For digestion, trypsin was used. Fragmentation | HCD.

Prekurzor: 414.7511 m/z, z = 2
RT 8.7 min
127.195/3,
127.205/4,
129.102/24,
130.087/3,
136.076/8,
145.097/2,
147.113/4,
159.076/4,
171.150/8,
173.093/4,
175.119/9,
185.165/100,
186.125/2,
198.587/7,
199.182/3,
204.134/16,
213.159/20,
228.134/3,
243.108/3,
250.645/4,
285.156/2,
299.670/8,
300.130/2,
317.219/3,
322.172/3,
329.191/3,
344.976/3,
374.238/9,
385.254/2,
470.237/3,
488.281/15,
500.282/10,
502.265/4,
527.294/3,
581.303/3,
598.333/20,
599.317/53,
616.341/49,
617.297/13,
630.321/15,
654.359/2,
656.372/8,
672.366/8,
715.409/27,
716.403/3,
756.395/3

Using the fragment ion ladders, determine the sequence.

A neutral mass of 827.488 Da follows from the precursor at m/z 414.7511 with charge 2+.

For the y series, read from the C-terminus and start from water plus a proton (19.018):
y1 147.113: +128.095 = K
y2 204.134: +57.021 = G
y3 317.219: +113.085 = L/I
y4 374.238: +57.019 = G
y5 488.281: +114.043 = N
y6 616.341: +128.060 = Q
y7 715.409: +99.068 = V
Taking the last y ion from MH+ leaves 113.09 = L/I

Peptide match LVQNGLGK; calc. mass 827.487 Da. The masses do not tell L from I, so that choice is not read from the ladders.

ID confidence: 0.99
Peaks accounted for: 129.102 [y1-18], 130.087 [y1-17], 147.113 [y1], 185.165 [a2], 186.125 [y2-18], 204.134 [y2], 213.159 [b2], 228.134 [int VQ], 243.108 [int QN], 285.156 [int NGL], 300.130 [int QNG], 317.219 [y3], 374.238 [y4], 488.281 [y5], 599.317 [y6-17], 616.341 [y6], 715.409 [y7]